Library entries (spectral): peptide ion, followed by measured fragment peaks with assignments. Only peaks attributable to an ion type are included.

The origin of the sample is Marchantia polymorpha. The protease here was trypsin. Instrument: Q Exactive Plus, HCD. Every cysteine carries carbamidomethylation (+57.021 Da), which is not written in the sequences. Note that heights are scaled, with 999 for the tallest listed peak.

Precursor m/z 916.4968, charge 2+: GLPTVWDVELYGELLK
129.102	36	y1-H2O+
130.085	42	y1-NH3+
136.075	32	imm Y
143.117	165	a2+
147.112	114	y1+
159.091	43	imm W
171.112	236	b2+
181.096	493	internal PT-H2O
199.106	386	internal PT
260.195	85	y2+
268.163	39	b3+
280.164	423	internal PTV-H2O
298.174	242	internal PTV
300.153	37	internal GEL
302.112	31	internal WD
351.200	188	b4-H2O+
369.212	68	b4+
373.278	85	y3+
401.178	54	internal VWD
440.284	118	a5+
450.268	282	b5-H2O+
468.279	131	b5+
484.254	68	internal PTVW
502.319	45	y4+
559.342	228	y5+
599.279	163	internal PTVWD
626.364	32	a6+
654.357	46	b6+
698.345	55	internal PTVWDV
722.404	226	y6+
831.437	457	y14++
835.487	162	y7+
964.530	290	y8+
1063.598	226	y9+
1178.622	459	y10+
1364.702	999	y11+
1463.769	209	y12+
1564.816	96	y13+
1661.876	56	y14+
Estimated probability: 99%

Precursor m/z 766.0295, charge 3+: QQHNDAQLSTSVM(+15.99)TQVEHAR
110.071	296	imm H
175.118	995	y1+
383.211	251	y3+
402.673	330	b7-H2O++
411.672	230	b7++
459.210	187	b8-H2O++
459.706	400	b8-NH3++
494.236	356	y8++
502.729	221	b9-H2O++
512.260	390	y4+
543.775	394	y9++
587.281	282	y10++
611.324	520	y5+
739.375	434	y6+
760.350	672	precursor-NH3+++
822.338	271	b7+
840.431	999	y7+
918.405	399	b8-NH3+
923.465	574	y8-CH4SO+
935.426	295	b8+
987.458	415	y8+
1173.571	301	y10+
Estimated probability: 99%